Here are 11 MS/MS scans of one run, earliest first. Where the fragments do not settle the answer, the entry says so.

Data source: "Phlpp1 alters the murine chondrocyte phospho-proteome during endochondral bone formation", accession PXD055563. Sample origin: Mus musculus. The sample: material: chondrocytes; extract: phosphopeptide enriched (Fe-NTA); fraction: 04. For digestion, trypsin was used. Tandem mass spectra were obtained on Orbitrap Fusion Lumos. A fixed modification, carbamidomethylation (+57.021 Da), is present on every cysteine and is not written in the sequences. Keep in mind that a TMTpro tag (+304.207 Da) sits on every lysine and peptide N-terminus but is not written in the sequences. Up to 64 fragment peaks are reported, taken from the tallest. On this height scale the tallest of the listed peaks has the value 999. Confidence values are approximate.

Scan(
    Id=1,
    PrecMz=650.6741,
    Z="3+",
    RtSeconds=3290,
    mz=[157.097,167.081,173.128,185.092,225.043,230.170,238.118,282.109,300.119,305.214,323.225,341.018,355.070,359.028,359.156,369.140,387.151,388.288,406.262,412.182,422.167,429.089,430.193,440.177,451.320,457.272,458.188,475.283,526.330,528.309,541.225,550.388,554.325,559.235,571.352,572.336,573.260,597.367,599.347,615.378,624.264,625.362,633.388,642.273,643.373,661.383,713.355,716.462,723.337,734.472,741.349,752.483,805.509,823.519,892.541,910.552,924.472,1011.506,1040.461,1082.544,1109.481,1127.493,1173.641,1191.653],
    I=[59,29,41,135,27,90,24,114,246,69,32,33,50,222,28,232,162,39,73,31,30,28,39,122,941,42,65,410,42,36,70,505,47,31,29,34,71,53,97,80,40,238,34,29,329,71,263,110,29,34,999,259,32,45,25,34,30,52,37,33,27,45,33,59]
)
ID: TS(ph)PAPSDSATTVK - 0.99
Molecular formula: C68[13C]14H139N16[15N]4O31P
Error: +0.0 ppm
From protein: Cytospin-B (Specc1, Q5SXY1)
Neutral mass: 1949.000 Da
Assigned peaks: 741.349 b4, 451.320 y1, 550.388 y2, 475.283 b2-H3PO4, 643.373 b4-H3PO4, 713.355 a4, 752.483 y4, 300.119 internal-PSD, 387.151 internal-PSDS, 185.092 internal-PS, 282.109 internal-PSD-H2O, 406.262 b1, 573.260 b2, 305.214 cleaved tag, 458.188 internal-PSDSA, 1191.653 y9-H2O, 157.097 internal-PS-CO, 1127.493 b8, 823.519 y5, 1040.461 b7, 910.552 y6, 572.336 b3-H3PO4, 734.472 y4-H2O, 805.509 y5-H2O, 559.235 internal-PSDSAT, 723.337 b4-H2O, 167.081 internal-PS-H2O, 1109.481 b8-H2O, 892.541 y6-H2O

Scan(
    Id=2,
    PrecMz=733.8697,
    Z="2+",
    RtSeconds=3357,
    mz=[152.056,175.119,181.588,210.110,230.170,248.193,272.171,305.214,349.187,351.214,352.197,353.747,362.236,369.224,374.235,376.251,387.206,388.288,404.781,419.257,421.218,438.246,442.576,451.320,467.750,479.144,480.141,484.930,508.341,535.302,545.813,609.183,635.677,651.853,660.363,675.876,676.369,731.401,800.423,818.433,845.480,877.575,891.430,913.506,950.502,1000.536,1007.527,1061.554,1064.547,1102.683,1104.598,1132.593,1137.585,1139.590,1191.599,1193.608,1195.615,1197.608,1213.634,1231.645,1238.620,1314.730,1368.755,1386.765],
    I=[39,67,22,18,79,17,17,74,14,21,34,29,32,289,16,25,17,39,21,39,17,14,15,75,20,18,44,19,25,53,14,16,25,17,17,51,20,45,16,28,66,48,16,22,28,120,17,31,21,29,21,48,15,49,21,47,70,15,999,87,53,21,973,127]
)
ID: GGPGSASLS(ph)PPR - 0.99
Molecular formula: C53[13C]7H101N16[15N]2O22P
Error: -0.2 ppm
From protein: RNA-binding region-containing protein 3 (Rnpc3, Q3UZ01)
Neutral mass: 1465.725 Da
Assigned peaks: 369.224 y3, 1000.536 b9-H3PO4, 305.214 cleaved tag, 175.119 y1, 731.401 b6, 419.257 b2, 352.197 y3-NH3, 362.236 b1, 818.433 b7, 950.502 y10-H3PO4, 913.506 b8-H2O, 351.214 y3-H2O, 272.171 y2, 1007.527 y11-H3PO4, 660.363 b5, 800.423 b7-H2O, 438.246 y4-H3PO4

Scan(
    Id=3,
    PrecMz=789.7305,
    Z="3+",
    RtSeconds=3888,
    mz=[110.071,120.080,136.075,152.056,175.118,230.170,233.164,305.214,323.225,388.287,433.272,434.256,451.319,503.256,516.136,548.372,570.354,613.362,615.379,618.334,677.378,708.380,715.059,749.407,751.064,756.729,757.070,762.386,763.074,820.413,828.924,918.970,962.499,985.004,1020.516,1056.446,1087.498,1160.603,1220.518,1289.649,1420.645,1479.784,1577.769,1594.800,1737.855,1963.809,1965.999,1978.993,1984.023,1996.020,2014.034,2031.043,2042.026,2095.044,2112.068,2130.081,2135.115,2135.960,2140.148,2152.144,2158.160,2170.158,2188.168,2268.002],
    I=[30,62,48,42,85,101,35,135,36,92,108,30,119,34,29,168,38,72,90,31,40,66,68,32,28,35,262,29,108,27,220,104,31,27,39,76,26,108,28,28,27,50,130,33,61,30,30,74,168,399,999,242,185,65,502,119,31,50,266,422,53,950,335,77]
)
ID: QPT(ph)PNREPTSLAGPSQFR - 0.90
Molecular formula: C93[13C]7H161N28[15N]2O34P
Error: -0.3 ppm
From protein: Smoothelin (Smtn, Q921U8)
Neutral mass: 2366.170 Da
Assigned peaks: 757.070 prec-H3PO4^3, 828.924 y15^2, 305.214 cleaved tag, 1160.603 y11, 433.272 b1, 918.970 y17-H3PO4^2, 175.118 y1, 613.362 b3-H3PO4, 120.080 immonium F, 962.499 y9, 762.386 y7, 1289.649 y12, 820.413 y15-NH3^2

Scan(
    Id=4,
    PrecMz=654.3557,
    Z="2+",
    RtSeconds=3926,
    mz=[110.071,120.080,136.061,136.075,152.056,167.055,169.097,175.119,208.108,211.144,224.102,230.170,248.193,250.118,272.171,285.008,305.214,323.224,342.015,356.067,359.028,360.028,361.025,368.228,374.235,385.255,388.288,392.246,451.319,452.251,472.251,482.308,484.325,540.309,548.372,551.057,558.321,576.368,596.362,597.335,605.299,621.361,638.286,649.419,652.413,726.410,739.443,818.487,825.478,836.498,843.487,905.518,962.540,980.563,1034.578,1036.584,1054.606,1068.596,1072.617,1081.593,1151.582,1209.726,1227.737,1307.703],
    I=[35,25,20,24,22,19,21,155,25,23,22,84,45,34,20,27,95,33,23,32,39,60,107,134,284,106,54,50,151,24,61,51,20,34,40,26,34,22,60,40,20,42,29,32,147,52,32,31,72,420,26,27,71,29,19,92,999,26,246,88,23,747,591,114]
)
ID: S(ph)PSPAVPLR - 0.99
Molecular formula: C49[13C]7H96N13[15N]2O18P
Error: -0.2 ppm
From protein: Nuclear factor related to kappa-B-binding protein (Nfrkb, Q6PIJ4)
Neutral mass: 1306.697 Da
Assigned peaks: 836.498 y8, 175.119 y1, 652.413 y6, 368.228 y3-NH3, 1307.703 prec, 385.255 y3, 305.214 cleaved tag, 825.478 b6-H3PO4, 726.410 b5-H3PO4, 558.321 b3-H3PO4, 739.443 y7, 818.487 y8-H2O, 638.286 b3-H2O, 452.251 internal-PSPAV, 484.325 y4

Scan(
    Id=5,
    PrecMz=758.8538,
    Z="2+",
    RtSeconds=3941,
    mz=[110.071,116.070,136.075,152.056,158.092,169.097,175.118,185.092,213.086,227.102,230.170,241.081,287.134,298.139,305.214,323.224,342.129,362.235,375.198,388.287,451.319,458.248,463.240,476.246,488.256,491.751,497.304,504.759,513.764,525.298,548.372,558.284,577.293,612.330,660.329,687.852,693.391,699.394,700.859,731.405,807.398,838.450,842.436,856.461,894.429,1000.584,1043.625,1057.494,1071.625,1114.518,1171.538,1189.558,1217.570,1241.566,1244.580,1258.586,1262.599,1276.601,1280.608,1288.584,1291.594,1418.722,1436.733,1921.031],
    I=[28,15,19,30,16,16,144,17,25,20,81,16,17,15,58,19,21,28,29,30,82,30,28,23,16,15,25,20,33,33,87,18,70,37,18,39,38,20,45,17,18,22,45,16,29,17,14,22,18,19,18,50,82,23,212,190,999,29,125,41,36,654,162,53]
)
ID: GYSFT(ph)TTAER - 0.90
Molecular formula: C57[13C]7H99N14[15N]2O24P
Error: -0.1 ppm
Neutral mass: 1515.693 Da
Assigned peaks: 175.118 y1, 577.293 y5, 305.214 cleaved tag, 842.436 b5-H3PO4, 612.330 b3, 525.298 b2, 375.198 y3, 894.429 y8-H3PO4, 362.235 b1, 497.304 a2, 476.246 y4, 1057.494 y9-H3PO4, 136.075 immonium Y, 807.398 y7-H3PO4, 660.329 y6-H3PO4, 287.134 y2-NH3, 158.092 y1-NH3

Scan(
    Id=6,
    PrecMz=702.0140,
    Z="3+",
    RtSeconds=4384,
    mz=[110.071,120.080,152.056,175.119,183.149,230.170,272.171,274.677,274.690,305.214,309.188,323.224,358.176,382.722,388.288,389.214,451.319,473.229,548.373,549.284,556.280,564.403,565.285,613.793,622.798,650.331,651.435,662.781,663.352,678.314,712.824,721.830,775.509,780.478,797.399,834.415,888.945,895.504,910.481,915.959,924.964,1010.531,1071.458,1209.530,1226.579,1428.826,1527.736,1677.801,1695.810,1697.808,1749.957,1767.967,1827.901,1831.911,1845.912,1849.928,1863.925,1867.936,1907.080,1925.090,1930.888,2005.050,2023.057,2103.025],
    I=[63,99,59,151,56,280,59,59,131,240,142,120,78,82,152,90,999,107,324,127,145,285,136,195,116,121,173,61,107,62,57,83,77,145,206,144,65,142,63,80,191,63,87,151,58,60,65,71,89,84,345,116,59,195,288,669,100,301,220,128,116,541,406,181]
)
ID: SRS(ph)FTMDDESLK - 0.90; else S(ph)RSFTMDDESLK - 0.05
Molecular formula: C74[13C]14H145N18[15N]4O32PS
Error: -0.1 ppm
From protein: Proline and serine-rich protein 2 (Proser2, Q8C5R2)
Neutral mass: 2103.020 Da
Assigned peaks (top candidate): 451.319 y1, 564.403 y2, 305.214 cleaved tag, 613.793 b8-H3PO4^2, 651.435 y3, 1209.530 b7, 556.280 b7-H3PO4^2, 780.478 y4, 895.504 y5, 309.188 b3-H3PO4^2, 473.229 b5-H2O^2, 120.080 immonium F, 721.830 b10-H3PO4^2, 382.722 b4-H3PO4^2, 358.176 b3^2, 1010.531 y6, 678.314 b9-H3PO4^2, 662.781 b8^2, 274.677 b2^2, 1226.579 b8-H3PO4

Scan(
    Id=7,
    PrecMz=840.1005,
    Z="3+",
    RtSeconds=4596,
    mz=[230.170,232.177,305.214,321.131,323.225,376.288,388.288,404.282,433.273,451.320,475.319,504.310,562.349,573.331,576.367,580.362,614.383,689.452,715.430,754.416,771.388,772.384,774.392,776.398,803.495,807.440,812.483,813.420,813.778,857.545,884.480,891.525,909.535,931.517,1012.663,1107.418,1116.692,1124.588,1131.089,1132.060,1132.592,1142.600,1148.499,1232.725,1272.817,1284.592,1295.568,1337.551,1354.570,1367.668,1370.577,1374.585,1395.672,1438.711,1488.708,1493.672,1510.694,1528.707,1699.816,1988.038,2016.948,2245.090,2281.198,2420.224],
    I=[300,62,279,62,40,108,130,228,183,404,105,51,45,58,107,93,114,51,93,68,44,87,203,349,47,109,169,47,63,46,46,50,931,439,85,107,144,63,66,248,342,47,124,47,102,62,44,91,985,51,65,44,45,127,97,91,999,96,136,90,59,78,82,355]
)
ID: QAS(ph)ESEDDFIKEK - 0.80; else QASES(ph)EDDFIKEK - 0.10
From protein: Ubinuclein-1 (Ubn1, Q4G0F8)
Neutral mass: 2517.280 Da
Assigned peaks (top candidate): 451.320 y1, 305.214 cleaved tag, 433.273 b1, 1148.499 b8-H3PO4, 807.440 prec-H3PO4^3, 1272.817 y5, 580.362 y2, 1988.038 y12-H3PO4, 1012.663 y3, 573.331 b3-H3PO4, 504.310 b2, 562.349 y2-H2O, 1295.568 b9-H3PO4

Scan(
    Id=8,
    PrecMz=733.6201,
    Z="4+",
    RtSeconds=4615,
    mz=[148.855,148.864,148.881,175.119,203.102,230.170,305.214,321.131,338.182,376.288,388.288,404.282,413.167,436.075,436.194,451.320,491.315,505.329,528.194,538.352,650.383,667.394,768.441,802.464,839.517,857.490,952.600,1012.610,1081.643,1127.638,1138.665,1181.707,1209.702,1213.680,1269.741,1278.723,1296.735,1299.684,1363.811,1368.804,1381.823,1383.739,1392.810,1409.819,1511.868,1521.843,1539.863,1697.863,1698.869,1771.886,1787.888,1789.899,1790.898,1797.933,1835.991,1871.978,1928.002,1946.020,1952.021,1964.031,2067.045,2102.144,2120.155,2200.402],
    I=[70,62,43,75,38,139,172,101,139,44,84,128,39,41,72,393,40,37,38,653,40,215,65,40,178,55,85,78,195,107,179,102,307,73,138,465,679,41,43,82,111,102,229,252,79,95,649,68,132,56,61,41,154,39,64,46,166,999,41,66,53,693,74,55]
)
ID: RQLHIEGASLELS(ph)DDDTESK - 0.98
Molecular formula: C108[13C]14H202N29[15N]4O47P
Error: -0.2 ppm
From protein: Myosin-10 (Myh10, Q61879)
Neutral mass: 2930.451 Da
Assigned peaks: 1296.735 b9, 538.352 y2, 1278.723 b9-H2O, 451.320 y1, 1209.702 b8, 1409.819 b10, 667.394 y3, 1081.643 b6, 1138.665 b7, 839.517 b4, 305.214 cleaved tag, 1381.823 a10, 1181.707 a8, 1521.843 b11-NH3, 952.600 b5, 768.441 y4, 1835.991 b14-H3PO4

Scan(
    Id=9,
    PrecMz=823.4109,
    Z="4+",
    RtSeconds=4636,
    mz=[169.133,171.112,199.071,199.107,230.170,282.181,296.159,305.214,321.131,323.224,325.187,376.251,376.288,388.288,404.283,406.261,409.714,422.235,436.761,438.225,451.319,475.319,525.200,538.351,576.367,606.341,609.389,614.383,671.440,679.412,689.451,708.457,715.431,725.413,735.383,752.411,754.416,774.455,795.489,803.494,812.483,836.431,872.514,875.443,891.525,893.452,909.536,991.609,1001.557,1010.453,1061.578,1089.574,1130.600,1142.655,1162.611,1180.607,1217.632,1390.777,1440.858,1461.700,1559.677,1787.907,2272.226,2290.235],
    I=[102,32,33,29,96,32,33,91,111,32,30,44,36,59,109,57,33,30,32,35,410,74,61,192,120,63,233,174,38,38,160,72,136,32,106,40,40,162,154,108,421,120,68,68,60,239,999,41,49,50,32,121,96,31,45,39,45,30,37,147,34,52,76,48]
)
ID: ATEETGPVQSGQANCQGLS(ph)PVSVASK - 0.90; else ATEETGPVQS(ph)GQANCQGLSPVSVASK - 0.05
Molecular formula: C122[13C]14H227N34[15N]4O51PS
Error: -0.1 ppm
From protein: Zinc finger transcription factor Trps1 (Trps1, Q925H1)
Neutral mass: 3289.614 Da
Assigned peaks (top candidate): 451.319 y1, 893.452 b6, 609.389 y3, 538.351 y2, 795.489 y5, 1089.574 b8, 836.431 b5, 735.383 b4, 305.214 cleaved tag, 708.457 y4, 875.443 b6-H2O, 606.341 b3, 1217.632 b9, 376.251 b1, 991.609 y7, 1061.578 a8, 325.187 internal-PVQ

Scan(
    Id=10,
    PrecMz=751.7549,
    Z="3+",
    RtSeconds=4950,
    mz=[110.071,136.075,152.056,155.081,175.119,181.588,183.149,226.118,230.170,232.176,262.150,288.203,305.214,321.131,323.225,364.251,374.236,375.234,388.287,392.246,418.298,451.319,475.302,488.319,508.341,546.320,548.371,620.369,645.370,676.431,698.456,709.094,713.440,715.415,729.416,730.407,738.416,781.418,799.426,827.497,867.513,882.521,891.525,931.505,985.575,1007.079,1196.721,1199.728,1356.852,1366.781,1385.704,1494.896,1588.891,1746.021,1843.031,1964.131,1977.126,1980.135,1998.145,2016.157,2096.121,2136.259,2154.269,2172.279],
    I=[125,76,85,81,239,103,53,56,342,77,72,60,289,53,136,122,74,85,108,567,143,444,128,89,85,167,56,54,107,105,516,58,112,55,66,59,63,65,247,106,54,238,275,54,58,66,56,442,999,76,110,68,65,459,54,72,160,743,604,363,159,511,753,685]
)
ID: SPGPSS(ph)PKEPLLLSR - 0.99
Molecular formula: C85[13C]14H168N21[15N]4O31P
Error: +0.1 ppm
From protein: LIM domain kinase 2 (Limk2, O54785)
Neutral mass: 2252.243 Da
Assigned peaks: 1356.852 y9, 392.246 b1, 698.456 y6, 305.214 cleaved tag, 799.426 b6-H3PO4, 175.119 y1, 882.521 y14-H3PO4^2, 546.320 b3, 364.251 a1, 713.440 y10-H3PO4^2, 827.497 y7, 488.319 y4, 375.234 y3, 262.150 y2, 729.416 b9-H3PO4^2, 730.407 b5, 931.505 y14^2

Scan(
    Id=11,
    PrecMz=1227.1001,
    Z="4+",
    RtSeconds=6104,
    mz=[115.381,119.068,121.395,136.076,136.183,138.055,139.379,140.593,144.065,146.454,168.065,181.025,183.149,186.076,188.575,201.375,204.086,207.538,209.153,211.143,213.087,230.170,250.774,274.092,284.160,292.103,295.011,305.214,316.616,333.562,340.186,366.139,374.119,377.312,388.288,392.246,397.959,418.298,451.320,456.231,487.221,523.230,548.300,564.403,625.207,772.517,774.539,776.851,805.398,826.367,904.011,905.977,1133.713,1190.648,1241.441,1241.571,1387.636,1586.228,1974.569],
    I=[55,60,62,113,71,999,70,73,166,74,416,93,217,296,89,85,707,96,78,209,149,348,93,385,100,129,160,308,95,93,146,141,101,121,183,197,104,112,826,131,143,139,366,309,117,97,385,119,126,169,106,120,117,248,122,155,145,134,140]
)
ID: SSS(ph)PTNSLTQPIEM(ox)PTLSSS(ph)PTEERPTVGPGQQDNPLLK - 0.25; else SSS(ph)PTNSLTQPIEM(ox)PTLS(ph)SSPTEERPTVGPGQQDNPLLK - 0.05; else SS(ph)SPTNSLTQPIEM(ox)PTLSSS(ph)PTEERPTVGPGQQDNPLLK - 0.05; else SSS(ph)PTNSLTQPIEM(ox)PTLSS(ph)SPTEERPTVGPGQQDNPLLK - 0.05
Neutral mass: 4904.371 Da
Assigned peaks (top candidate): 451.320 y1, 774.539 y4, 548.300 b3-H3PO4, 564.403 y2, 305.214 cleaved tag, 1190.648 y19^2, 392.246 b1, 826.367 b5-H2O, 1241.571 b9-H2O, 340.186 internal-PIE, 1387.636 b10, 487.221 internal-PIEM(ox)